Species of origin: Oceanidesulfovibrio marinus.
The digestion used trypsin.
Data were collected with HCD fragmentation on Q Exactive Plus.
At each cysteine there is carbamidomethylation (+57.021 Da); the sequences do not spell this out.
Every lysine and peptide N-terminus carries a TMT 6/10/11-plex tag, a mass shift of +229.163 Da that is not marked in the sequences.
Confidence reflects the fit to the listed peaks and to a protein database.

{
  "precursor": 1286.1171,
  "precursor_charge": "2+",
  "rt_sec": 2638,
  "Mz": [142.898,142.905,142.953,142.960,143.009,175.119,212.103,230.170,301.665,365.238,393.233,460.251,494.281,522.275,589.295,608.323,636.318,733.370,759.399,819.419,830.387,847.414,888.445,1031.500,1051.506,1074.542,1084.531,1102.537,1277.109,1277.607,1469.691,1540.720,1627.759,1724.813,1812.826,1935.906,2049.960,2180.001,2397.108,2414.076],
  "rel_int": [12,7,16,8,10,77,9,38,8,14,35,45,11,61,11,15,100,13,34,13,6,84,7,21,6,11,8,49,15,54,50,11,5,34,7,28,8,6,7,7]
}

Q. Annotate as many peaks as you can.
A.
* 175.119 = y1
* 460.251 = y4
* 589.295 = y5
* 759.399 = y7
* 888.445 = y8
* 1051.506 = y9
* 1469.691 = y13
* 1540.720 = y14
* 1627.759 = y15
* 1724.813 = y16
* 1935.906 = y18
* 2049.960 = y19
* 393.233 = b1
* 522.275 = b2
* 636.318 = b3
* 733.370 = b4
* 847.414 = b5
* 1031.500 = b7
* 1102.537 = b8
* 1812.826 = b14
* 2397.108 = b20
* 830.387 = b5-NH3
* 1084.531 = b8-H2O
* 365.238 = a1
* 494.281 = a2
* 608.323 = a3
* 819.419 = a5
* 1074.542 = a8
* 1277.109 = parent-H2O^2
* 1277.607 = parent-NH3^2
* 212.103 = NP internal
* 230.170 = tag ion

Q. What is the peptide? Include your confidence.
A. YENPNPSAPSSFYEGIEGLDR
Match confidence: 99%
Next best: none close